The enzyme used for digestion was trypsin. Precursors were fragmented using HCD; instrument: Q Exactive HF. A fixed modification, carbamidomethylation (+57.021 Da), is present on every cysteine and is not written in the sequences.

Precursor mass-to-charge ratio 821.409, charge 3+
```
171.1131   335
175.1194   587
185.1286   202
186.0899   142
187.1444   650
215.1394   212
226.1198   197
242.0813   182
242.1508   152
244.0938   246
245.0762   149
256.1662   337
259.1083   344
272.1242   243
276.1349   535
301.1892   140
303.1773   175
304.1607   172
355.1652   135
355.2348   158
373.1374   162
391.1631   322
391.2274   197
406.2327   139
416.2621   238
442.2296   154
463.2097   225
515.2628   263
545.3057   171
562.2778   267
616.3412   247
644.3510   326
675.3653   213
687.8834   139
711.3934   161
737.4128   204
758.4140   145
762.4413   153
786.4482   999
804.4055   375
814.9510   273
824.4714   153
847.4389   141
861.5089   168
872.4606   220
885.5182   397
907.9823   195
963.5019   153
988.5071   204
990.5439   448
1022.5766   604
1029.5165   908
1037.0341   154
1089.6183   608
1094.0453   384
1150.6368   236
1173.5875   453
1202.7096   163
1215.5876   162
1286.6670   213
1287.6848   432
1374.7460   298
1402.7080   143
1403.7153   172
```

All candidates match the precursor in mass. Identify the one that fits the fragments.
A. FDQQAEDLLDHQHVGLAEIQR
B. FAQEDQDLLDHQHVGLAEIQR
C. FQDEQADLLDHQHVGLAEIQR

Option: C; peptide: FQDEQADLLDHQHVGLAEIQR. Matches among the b and y ions: 16 for A, 15 for B and 18 for C.

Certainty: confident, 99%
Matched peaks:
171.1131	GL internal
175.1194	y1
242.1508	IQ internal
244.0938	QD internal
245.0762	DE internal
259.1083	b2-NH3
276.1349	b2
303.1773	y2
373.1374	QDE internal
391.1631	b3
416.2621	y3
442.2296	AEIQ internal
545.3057	y4
616.3412	y5
644.3510	y11^2+
758.4140	y13^2+
786.4482	y7
814.9510	y14^2+
872.4606	y15^2+
885.5182	y8
907.9823	y16^2+
963.5019	y17-NH3^2+
1022.5766	y9
1094.0453	y19^2+
1150.6368	y10
1287.6848	y11
Likely also present: LAAVLGQSAEDQVAIR, 2+, precursor 820.95. Ions: b2 185.1286, b3 256.1662, b4 355.2348, y9 988.5071, y11 1173.5875, y12 1286.6670